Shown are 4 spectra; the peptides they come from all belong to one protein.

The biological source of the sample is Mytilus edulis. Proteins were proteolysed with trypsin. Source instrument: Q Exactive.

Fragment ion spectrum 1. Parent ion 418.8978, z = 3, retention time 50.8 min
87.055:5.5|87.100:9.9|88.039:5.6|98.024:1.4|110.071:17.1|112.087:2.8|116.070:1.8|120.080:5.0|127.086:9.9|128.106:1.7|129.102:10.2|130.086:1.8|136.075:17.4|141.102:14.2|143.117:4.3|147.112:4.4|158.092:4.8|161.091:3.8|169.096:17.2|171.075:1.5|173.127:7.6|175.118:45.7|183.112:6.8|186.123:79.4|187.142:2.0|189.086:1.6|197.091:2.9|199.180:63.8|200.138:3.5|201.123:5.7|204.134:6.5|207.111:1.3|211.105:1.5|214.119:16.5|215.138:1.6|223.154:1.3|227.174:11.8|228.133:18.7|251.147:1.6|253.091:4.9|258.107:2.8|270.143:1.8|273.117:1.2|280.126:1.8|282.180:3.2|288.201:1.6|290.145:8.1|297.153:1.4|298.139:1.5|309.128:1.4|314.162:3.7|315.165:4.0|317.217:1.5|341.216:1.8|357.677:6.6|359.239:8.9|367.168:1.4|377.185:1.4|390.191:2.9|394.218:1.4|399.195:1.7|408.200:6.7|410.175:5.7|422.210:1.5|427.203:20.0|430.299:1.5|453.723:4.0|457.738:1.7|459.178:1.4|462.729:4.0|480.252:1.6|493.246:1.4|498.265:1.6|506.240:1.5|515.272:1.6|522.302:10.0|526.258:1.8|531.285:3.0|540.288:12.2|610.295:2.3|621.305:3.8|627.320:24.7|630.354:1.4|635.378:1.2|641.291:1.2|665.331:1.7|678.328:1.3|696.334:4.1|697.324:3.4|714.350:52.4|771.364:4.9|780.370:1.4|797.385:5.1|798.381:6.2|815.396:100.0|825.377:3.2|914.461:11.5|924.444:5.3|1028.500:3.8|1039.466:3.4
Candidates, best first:
#1 IINVTSSLHDR: 99%
Peak labels: {"87.055": "immonium N", "88.039": "immonium D", "110.071": "immonium H", "112.087": "immonium R-NH3", "158.092": "y1-NH3", "161.091": "int. TS-CO", "171.075": "int. TS-H2O", "173.127": "int. VT-CO", "175.118": "y1", "183.112": "int. VT-H2O", "186.123": "int. NV-CO", "189.086": "int. TS", "199.180": "a2", "200.138": "int. IN-CO", "201.123": "int. VT", "214.119": "int. NV", "223.154": "int. LH-CO", "227.174": "b2", "228.133": "int. IN", "251.147": "int. LH", "253.091": "int. HD", "273.117": "y2-NH3", "290.145": "y2", "297.153": "int. NVT-H2O", "314.162": "y5++", "315.165": "int. NVT", "341.216": "b3", "357.677": "y6++", "399.195": "y7-H2O++", "408.200": "y7++", "410.175": "y3-NH3", "427.203": "y3", "457.738": "y8++", "506.240": "y9-NH3++", "540.288": "y4", "610.295": "y5-NH3", "627.320": "y5", "696.334": "y6-H2O", "697.324": "y6-NH3", "714.350": "y6", "797.385": "y7-H2O", "798.381": "y7-NH3", "815.396": "y7", "914.461": "y8", "1028.500": "y9"}

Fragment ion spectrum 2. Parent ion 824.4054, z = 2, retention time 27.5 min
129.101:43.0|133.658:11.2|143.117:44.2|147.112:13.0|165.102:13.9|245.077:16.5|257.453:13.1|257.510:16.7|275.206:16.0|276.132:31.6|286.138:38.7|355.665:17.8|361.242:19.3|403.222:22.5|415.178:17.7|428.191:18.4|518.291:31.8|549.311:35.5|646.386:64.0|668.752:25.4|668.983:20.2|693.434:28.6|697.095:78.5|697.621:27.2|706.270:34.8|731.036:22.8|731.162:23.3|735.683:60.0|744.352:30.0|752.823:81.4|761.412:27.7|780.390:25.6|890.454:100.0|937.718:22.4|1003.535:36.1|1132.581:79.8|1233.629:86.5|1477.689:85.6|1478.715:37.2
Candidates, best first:
#1 AVDETEIEDKGGEKK: 99%
Peak labels: {"129.101": "y1-H2O", "143.117": "a2", "147.112": "y1", "245.077": "int. DE", "275.206": "y2", "286.138": "b3", "415.178": "b4", "518.291": "y5", "646.386": "y6", "761.412": "y7", "890.454": "y8", "1003.535": "y9", "1132.581": "y10", "1233.629": "y11", "1477.689": "y13"}

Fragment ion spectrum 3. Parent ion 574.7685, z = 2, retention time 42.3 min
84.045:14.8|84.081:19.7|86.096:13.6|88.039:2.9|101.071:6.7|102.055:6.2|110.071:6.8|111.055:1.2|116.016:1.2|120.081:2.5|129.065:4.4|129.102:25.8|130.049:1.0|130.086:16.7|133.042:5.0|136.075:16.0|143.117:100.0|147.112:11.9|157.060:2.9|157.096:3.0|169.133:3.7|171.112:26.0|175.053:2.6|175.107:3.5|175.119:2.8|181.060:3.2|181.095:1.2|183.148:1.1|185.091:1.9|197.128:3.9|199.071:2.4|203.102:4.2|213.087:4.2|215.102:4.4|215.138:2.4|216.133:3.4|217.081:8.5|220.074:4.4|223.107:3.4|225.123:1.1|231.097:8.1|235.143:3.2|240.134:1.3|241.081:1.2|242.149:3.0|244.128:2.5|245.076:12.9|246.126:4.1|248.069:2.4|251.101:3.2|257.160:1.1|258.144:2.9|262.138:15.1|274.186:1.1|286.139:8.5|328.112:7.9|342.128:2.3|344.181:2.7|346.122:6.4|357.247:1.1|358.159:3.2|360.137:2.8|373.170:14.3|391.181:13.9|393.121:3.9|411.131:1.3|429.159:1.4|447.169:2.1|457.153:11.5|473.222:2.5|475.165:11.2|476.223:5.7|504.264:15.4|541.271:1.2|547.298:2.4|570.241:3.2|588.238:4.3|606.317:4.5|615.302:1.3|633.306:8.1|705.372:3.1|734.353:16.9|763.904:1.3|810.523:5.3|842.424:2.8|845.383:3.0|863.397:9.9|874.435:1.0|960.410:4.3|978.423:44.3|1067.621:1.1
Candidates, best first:
#1 AVDETEIEDK: 99%
Peak labels: {"84.045": "immonium E-H2O", "84.081": "immonium K-NH3", "86.096": "immonium L/I", "88.039": "immonium D", "102.055": "immonium E", "129.102": "y1-H2O", "130.086": "y1-NH3", "143.117": "a2", "147.112": "y1", "171.112": "b2", "203.102": "int. ET-CO", "213.087": "int. ET-H2O", "215.102": "int. VD", "217.081": "int. DE-CO", "231.097": "int. ET", "244.128": "y2-H2O", "245.076": "int. DE", "258.144": "a3", "262.138": "y2", "286.139": "b3", "328.112": "int. DET-H2O", "342.128": "int. ETE-H2O", "344.181": "int. TEI", "346.122": "int. DET", "358.159": "int. IED", "360.137": "int. ETE", "373.170": "y3-H2O", "391.181": "y3", "473.222": "int. ETEI", "475.165": "int. DETE", "504.264": "y4", "615.302": "y5-H2O", "633.306": "y5", "734.353": "y6", "845.383": "y7-H2O", "863.397": "y7", "960.410": "y8-H2O", "978.423": "y8"}

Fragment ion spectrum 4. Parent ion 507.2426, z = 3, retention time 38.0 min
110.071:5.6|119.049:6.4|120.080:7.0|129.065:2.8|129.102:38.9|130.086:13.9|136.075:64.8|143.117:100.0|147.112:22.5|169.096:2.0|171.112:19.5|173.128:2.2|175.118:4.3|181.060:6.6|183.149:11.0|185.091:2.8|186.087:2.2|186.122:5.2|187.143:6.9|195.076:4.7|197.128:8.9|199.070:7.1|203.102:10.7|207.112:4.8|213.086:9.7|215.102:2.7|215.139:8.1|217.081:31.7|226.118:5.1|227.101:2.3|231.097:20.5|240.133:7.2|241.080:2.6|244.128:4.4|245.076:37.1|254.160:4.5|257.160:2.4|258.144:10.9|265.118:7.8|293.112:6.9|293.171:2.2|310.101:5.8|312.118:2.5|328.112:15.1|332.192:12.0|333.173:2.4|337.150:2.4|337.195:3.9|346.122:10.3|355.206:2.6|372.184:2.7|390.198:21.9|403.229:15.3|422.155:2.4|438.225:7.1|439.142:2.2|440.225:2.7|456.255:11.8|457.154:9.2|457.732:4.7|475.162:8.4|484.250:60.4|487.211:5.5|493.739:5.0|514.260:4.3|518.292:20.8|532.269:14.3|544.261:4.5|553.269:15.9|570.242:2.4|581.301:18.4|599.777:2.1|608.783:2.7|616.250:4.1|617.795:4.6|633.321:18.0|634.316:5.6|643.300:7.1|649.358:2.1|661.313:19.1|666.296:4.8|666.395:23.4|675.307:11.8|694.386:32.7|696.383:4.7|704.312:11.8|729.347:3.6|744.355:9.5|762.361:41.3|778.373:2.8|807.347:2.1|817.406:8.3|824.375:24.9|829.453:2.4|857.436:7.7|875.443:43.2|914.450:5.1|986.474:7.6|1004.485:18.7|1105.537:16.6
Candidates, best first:
#1 AVDETEIEDKGGEK: 99%
Peak labels: {"129.102": "y1-H2O", "130.086": "y1-NH3", "143.117": "a2", "147.112": "y1", "171.112": "b2", "258.144": "a3", "328.112": "int. DET-H2O", "333.173": "y3", "346.122": "int. DET", "372.184": "y4-H2O", "390.198": "y4", "438.225": "y8++", "475.162": "int. DETE", "493.739": "y9-H2O++", "518.292": "y5", "544.261": "y10-H2O++", "553.269": "y10++", "608.783": "y11-H2O++", "617.795": "y11++", "633.321": "y6", "666.296": "y12-H2O++", "675.307": "y12++", "744.355": "y7-H2O", "762.361": "y7", "857.436": "y8-H2O", "875.443": "y8", "986.474": "y9-H2O", "1004.485": "y9", "1105.537": "y10"}

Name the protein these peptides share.
Uncharacterized protein (MEDL_12583, A0A8S3QXK3).

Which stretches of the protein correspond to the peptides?
IINVTSSLHDR (152-162), AVDETEIEDK (346-355), AVDETEIEDKGGEK (346-359), AVDETEIEDKGGEKK (346-360).

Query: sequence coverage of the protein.
The protein has 446 residues and they cover 26 of them (6%).